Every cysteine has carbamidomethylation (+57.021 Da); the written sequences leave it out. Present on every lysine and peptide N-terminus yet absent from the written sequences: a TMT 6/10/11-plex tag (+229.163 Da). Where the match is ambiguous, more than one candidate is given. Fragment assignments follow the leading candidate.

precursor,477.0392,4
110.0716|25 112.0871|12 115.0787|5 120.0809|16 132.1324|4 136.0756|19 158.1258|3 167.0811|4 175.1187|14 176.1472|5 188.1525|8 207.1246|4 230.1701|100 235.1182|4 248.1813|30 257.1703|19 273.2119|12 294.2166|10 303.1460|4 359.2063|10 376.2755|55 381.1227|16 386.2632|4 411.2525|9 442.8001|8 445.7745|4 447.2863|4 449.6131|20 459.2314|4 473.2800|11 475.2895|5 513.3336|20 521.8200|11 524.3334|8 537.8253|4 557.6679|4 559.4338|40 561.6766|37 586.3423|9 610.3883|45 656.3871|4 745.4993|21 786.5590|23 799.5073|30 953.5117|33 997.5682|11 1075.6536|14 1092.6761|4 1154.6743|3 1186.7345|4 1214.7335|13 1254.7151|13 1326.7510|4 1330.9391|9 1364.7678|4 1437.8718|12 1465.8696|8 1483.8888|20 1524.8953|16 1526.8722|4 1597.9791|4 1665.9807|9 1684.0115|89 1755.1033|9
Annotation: 110.07 Imm-H | 112.09 Imm-R-NH3 | 136.08 Imm-Y | 230.17 whole tag | 257.17 y2++ | 294.22 b1++ | 376.28 y1 | 513.33 y2 | 521.82 y6++ | 559.43 a1 | 586.34 y7++ | 610.39 y3 | 799.51 b3-CH4SO | 1075.65 b5-CH4SO | 1254.72 y8-CH4SO | 1465.87 b8-CH4SO
Proposed peptides:
1) KM[Oxidation]EIYRPHK	firm, 99%
Formula: C78[13C]12H148N19[15N]3O20S
Calculated monoisotopic mass: 1904.1275 Da
Error: +0.1 ppm
Bond coverage: 6 of 8
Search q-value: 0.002
Neutral mass: 1904.128 Da
Residues whose order the peaks leave open: I4-R6

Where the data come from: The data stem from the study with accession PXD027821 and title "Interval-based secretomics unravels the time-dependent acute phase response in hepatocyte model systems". The biological source of the sample is Homo sapiens. The protease used was trypsin. Note that the instrument was Q Exactive.